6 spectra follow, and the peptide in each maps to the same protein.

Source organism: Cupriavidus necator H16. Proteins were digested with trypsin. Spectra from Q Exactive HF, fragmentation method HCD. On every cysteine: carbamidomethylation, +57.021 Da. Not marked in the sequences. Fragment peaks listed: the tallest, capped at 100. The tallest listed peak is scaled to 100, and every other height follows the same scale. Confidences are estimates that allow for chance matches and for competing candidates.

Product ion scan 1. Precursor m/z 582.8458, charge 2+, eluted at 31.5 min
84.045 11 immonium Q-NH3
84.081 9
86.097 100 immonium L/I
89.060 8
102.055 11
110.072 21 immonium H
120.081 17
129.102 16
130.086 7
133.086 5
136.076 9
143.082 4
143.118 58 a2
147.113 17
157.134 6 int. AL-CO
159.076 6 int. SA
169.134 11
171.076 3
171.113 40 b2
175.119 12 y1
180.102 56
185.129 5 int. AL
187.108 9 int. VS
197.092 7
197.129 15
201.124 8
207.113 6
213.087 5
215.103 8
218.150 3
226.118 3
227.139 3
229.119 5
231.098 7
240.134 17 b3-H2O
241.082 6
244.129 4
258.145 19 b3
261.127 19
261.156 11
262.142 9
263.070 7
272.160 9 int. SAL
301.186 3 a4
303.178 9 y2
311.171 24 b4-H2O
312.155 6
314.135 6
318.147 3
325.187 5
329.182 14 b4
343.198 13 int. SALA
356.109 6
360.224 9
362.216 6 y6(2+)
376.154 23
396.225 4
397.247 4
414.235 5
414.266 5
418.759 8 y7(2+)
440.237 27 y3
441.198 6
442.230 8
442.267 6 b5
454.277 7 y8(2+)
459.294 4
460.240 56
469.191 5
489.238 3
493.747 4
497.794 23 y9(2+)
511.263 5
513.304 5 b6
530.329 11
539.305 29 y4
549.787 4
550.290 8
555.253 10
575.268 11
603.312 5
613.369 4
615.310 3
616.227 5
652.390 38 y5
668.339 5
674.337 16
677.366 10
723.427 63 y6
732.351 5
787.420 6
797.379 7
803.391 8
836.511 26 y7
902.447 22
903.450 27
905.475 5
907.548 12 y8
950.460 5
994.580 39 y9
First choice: AVSALALVHQR
P(correct): 99%
Further peaks fit a co-eluting peptide: LM[+15.9949]DIVDPTDK [z=2] - y1 (147.113) | b2 (261.127) | y2 (262.142) | b3 (376.154) | y4 (460.240) | b4 (489.238) | y5 (575.268) | y6 (674.337) | y7 (787.420) | y8 (902.447)

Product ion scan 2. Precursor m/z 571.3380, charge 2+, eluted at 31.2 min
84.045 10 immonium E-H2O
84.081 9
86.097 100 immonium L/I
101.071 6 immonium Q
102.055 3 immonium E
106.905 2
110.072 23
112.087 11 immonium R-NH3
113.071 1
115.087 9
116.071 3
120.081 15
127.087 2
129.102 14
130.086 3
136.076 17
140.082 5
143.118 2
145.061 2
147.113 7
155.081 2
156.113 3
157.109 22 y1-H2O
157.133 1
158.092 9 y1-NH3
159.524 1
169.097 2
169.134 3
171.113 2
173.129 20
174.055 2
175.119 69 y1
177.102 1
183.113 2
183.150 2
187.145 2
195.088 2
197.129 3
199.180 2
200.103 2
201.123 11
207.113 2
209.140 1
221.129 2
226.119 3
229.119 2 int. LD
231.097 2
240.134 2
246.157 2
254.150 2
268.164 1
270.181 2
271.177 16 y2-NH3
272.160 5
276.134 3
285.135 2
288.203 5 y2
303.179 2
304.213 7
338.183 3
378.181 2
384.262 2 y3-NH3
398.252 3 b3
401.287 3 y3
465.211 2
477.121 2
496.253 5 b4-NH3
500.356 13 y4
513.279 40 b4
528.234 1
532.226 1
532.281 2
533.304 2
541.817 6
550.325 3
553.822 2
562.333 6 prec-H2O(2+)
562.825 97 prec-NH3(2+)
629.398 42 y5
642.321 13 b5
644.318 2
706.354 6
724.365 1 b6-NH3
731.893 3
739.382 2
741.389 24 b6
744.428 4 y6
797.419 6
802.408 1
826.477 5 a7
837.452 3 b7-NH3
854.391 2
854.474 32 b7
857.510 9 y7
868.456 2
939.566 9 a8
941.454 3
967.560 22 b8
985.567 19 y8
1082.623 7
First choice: RQLDEVILR
P(correct): 99%
Further peaks fit a co-eluting peptide: SIAYGIASACK [z=2] - y1 (147.113) | b2 (201.123) | b3 (272.160) | y3 (378.181) | y4 (465.211) | y7 (706.354)

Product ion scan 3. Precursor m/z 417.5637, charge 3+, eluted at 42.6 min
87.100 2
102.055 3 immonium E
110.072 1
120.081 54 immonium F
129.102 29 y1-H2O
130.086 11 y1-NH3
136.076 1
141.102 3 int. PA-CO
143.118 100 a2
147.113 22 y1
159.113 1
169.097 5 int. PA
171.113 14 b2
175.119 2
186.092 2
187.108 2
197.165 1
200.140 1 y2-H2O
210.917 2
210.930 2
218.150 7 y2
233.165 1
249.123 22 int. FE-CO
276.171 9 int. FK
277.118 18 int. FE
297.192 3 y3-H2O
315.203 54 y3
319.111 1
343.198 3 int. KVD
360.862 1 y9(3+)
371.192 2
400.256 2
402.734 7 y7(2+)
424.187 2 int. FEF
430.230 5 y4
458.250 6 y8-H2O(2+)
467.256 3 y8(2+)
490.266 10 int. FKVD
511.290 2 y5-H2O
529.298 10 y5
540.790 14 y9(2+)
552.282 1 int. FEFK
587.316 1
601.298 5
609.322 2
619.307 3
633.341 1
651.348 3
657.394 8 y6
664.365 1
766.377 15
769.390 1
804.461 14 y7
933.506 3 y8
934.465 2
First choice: GLFEFKVDPAK
P(correct): 99%

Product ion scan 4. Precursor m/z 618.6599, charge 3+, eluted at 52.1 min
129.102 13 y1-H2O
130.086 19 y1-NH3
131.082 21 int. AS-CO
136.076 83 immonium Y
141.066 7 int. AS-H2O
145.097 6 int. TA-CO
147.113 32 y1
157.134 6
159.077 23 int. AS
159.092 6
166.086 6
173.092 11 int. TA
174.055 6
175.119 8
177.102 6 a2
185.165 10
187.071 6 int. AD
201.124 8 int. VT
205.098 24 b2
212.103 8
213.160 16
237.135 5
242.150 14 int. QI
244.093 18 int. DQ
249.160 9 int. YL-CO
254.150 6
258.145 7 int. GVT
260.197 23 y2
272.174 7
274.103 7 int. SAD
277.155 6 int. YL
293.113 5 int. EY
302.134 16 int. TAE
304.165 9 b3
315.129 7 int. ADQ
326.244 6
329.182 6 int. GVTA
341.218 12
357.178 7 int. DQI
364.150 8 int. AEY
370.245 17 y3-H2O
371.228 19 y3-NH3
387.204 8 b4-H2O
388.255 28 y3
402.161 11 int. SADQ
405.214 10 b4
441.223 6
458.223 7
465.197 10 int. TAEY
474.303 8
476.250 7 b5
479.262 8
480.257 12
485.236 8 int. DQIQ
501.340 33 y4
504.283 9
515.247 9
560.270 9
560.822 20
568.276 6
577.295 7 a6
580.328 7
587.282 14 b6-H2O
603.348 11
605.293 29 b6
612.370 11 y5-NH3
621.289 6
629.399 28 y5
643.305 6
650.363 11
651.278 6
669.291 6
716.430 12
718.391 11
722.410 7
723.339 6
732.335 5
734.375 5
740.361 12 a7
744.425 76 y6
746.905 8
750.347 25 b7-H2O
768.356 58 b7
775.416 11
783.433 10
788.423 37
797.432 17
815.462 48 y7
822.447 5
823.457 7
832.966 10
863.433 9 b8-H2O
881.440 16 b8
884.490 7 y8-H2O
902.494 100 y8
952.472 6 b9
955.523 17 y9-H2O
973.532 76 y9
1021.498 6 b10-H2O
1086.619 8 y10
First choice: FGVTAEYLASADQIQIK
P(correct): 99%
Further peaks fit a co-eluting peptide: VLILGSGPAGYTAAVYAAR [z=3] - y1 (175.119) | b2 (213.160) | b3 (326.244) | y4 (480.257) | y6 (650.363) | y8 (822.447)

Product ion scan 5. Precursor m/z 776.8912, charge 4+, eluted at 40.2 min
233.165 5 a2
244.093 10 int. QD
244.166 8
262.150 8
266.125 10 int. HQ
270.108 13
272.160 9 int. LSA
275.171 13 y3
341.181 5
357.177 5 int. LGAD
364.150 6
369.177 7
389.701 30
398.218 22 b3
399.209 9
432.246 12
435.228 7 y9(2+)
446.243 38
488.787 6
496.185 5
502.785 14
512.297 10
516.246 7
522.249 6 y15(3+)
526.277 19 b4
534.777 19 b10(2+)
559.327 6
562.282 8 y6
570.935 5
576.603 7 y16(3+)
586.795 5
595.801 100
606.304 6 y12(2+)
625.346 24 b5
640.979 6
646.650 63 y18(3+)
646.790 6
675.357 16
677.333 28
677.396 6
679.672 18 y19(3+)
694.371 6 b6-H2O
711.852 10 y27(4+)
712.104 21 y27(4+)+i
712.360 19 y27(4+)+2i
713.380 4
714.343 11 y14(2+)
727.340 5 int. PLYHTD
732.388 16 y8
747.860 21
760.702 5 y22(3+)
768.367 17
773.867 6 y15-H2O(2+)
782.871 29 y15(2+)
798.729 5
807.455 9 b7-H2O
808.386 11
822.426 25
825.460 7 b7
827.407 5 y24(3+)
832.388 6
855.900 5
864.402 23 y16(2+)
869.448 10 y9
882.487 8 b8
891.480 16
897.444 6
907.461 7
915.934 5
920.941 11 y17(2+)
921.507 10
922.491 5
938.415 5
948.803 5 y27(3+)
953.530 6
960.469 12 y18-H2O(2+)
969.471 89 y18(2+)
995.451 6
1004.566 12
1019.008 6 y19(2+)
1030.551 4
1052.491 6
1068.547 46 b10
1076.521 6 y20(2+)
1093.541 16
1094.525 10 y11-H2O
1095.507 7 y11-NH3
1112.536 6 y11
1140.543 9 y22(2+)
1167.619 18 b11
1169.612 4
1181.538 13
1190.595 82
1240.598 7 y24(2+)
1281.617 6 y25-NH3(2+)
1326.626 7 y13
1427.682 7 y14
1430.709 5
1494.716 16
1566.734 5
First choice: IFHQVSLGADVPLYHTDVQDHGLSAEAGK
P(correct): 99%

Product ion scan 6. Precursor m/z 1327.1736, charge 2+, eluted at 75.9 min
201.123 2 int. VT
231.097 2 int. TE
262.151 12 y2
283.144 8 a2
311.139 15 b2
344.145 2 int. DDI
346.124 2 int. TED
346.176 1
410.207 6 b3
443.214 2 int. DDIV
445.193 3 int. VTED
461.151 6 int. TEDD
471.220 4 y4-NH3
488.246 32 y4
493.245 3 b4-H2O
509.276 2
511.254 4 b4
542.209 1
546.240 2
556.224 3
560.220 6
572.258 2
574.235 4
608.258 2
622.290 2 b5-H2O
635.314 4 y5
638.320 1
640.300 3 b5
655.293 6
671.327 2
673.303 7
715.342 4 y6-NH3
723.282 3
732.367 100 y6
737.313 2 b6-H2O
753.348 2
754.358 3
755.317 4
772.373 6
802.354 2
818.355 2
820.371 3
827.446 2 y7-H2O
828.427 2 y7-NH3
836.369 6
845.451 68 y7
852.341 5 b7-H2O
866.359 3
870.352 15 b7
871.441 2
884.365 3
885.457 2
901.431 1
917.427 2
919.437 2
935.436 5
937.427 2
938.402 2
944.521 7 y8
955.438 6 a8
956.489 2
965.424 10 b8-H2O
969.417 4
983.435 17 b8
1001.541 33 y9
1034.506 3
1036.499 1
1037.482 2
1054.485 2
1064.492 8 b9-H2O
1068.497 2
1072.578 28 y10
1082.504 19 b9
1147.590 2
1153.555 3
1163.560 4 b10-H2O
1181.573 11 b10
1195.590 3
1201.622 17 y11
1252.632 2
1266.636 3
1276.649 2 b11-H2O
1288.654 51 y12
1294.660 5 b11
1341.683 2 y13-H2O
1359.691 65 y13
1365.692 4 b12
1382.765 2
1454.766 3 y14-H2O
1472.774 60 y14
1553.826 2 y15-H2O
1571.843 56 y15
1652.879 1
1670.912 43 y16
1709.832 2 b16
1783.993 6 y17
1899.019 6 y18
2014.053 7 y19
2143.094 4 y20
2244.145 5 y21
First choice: FYVTEDDIVVLASEAGVLPFPESR
P(correct): 99%

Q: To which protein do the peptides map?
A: Glutamate synthase [NADPH] large chain (gltB1, Q0K672).